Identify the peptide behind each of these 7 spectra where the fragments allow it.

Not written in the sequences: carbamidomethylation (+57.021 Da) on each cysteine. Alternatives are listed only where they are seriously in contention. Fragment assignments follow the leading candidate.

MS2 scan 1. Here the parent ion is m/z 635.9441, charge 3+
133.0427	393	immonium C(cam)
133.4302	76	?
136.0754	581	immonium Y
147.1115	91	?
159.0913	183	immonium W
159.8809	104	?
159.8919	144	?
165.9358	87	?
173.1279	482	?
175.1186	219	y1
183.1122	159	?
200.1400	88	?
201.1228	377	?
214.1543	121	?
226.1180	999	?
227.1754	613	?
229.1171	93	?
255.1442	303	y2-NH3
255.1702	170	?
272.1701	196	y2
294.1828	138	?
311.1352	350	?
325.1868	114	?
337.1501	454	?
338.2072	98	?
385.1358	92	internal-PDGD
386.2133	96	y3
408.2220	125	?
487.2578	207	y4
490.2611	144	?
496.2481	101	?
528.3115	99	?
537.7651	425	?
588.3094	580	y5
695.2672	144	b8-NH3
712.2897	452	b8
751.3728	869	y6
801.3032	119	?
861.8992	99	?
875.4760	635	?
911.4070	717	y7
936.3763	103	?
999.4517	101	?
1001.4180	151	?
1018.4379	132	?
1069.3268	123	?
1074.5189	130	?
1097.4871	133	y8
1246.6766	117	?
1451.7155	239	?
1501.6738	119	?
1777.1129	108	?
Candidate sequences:
- NPDGDVGGPWCYTTNPR: almost certain
PTMs: only the fixed ones; Molecular formula: C81H116N24O28S; Theoretical neutral mass: 1904.8112 Da; Error: -0.4 ppm; Intensity explained: 40%; Bonds covered: 9 of 16; Protein: Plasminogen (PLG, P00747); Protein's organism: Homo sapiens

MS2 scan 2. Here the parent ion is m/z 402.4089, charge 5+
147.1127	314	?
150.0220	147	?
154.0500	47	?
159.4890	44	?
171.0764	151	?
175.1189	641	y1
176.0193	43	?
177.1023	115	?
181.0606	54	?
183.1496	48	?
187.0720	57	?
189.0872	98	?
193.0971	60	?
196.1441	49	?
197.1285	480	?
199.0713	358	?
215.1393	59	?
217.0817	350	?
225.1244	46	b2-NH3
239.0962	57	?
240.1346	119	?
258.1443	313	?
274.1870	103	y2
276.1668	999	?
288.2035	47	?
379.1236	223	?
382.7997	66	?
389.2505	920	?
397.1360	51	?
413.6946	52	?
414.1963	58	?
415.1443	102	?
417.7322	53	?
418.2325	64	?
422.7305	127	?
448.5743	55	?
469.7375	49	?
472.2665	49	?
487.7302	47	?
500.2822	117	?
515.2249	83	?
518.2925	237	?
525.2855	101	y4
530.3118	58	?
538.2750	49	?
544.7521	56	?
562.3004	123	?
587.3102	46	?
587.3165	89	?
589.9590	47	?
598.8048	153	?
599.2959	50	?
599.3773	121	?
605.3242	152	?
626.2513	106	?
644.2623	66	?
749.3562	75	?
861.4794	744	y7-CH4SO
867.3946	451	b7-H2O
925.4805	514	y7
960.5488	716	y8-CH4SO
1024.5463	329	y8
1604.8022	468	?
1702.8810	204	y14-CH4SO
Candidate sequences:
- QLEDRENVVM(ox)RPNHVR: highly likely
PTMs: oxidation on M10; Molecular formula: C82H138N30O27S; Theoretical neutral mass: 2007.0068 Da; Error: +0.6 ppm; Intensity explained: 32%; Bonds covered: 5 of 15; Protein: WAP, Kazal, immunoglobulin, Kunitz and NTR domain-containing protein 2 (WFIKKN2, Q8TEU8); Protein's organism: Homo sapiens

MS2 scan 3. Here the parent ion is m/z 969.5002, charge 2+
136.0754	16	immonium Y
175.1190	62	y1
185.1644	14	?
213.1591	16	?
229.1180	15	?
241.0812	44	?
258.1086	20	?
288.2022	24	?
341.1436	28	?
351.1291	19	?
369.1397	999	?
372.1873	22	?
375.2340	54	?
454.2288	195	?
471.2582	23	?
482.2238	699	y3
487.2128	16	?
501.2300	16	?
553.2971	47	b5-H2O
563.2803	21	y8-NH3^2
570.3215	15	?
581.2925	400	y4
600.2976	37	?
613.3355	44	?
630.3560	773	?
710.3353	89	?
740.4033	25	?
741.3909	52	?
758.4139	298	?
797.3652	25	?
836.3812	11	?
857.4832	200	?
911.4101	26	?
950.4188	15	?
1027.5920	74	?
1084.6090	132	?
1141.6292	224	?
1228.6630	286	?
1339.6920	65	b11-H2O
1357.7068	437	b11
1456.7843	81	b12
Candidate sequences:
- TVIEQQPVLWYVFCR: less likely
- RESSLPALM(ox)TTMMKGIR: less likely

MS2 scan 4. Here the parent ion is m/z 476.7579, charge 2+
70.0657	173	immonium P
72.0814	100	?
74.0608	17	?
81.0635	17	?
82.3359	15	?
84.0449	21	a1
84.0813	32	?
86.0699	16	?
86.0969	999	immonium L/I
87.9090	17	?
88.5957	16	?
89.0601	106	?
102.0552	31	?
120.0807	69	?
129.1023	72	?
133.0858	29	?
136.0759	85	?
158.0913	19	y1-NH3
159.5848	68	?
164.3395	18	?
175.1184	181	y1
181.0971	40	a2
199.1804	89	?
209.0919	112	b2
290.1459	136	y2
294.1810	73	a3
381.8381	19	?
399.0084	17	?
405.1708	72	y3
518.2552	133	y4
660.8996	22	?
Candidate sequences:
- (pyro)-QPLLLDDR: almost certain
PTMs: cyclisation to pyroglutamate on the N-terminus; Molecular formula: C42H69N11O14; Theoretical neutral mass: 951.5025 Da; Error: -1.4 ppm; Intensity explained: 70%; Bonds covered: 5 of 7; Protein: Neogenin (NEO1, Q92859); Protein's organism: Homo sapiens

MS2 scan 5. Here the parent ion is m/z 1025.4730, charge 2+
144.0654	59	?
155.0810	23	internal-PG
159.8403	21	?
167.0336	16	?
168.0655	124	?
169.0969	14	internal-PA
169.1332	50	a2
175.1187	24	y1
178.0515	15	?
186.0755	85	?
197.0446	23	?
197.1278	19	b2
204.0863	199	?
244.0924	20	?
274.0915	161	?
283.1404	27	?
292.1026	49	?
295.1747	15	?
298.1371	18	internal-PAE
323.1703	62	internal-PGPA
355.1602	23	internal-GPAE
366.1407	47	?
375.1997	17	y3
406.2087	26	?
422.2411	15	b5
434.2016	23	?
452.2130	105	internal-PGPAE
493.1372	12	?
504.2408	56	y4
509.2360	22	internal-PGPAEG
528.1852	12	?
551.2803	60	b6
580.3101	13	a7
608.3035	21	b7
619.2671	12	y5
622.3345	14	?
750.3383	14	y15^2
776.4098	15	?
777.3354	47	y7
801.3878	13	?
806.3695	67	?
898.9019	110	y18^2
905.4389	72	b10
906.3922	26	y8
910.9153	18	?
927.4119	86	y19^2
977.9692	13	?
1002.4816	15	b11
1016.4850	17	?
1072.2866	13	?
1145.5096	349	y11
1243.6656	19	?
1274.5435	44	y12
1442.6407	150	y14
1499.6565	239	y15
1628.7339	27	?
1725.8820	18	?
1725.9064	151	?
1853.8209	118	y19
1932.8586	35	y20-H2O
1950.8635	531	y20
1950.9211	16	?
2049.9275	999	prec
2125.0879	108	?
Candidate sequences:
- VPGPAEGPAEPAAEASDEAER: almost certain
PTMs: none; Molecular formula: C85H132N24O35; Theoretical neutral mass: 2048.9287 Da; Error: +1.3 ppm; Intensity explained: 70%; Bonds covered: 15 of 20; Protein: Transmembrane protein 132A (TMEM132A, Q24JP5); Protein's organism: Homo sapiens

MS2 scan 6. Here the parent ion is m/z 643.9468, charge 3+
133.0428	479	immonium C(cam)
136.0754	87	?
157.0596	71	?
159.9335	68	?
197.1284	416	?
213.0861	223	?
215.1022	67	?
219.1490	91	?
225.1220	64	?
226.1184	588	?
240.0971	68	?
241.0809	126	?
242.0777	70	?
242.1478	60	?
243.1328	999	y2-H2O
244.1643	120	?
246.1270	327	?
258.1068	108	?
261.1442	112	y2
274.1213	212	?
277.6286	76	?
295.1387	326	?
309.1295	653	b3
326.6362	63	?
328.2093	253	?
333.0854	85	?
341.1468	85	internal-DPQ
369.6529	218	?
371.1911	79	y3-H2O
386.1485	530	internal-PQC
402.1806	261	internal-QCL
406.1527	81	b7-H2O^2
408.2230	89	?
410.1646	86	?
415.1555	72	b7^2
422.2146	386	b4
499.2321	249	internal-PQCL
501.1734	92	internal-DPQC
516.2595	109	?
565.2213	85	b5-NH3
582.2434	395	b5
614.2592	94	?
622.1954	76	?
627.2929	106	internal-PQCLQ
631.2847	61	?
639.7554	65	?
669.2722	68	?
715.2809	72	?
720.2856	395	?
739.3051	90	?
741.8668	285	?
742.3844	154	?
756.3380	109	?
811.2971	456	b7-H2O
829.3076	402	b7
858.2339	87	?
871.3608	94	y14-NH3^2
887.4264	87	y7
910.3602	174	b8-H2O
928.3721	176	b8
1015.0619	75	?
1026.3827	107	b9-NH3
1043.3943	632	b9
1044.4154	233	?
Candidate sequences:
- NGHICCSVDPQCLQEL: highly likely
PTMs: only the fixed ones; Molecular formula: C77H124N24O28S3; Theoretical neutral mass: 1928.8179 Da; Error: +0.3 ppm; Intensity explained: 53%; Bonds covered: 7 of 15; Protein: Protein kinase C-binding protein NELL2 (NELL2, Q99435); Protein's organism: Homo sapiens

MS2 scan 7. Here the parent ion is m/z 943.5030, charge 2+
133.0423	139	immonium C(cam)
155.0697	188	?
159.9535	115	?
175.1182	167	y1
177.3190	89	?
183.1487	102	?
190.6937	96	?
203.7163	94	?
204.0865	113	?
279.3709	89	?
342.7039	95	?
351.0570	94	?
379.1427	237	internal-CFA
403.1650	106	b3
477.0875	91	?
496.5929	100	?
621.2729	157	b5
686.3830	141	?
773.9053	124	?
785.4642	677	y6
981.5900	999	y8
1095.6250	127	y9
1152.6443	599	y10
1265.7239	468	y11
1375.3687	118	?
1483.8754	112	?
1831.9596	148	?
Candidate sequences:
- LECFALGNPVPTIIWR: highly likely
PTMs: only the fixed ones; Molecular formula: C88H136N22O22S; Theoretical neutral mass: 1884.9920 Da; Error: -0.3 ppm; Intensity explained: 66%; Bonds covered: 7 of 15; Protein: Contactin-4 (CNTN4, Q8IWV2); Protein's organism: Homo sapiens

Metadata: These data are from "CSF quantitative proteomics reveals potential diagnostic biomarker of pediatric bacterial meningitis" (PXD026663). Source organism: Homo sapiens. The digest was prepared with trypsin. Which instrument? Q Exactive. Fragment peaks have been charge-reduced to 1+ wherever their charge could be determined.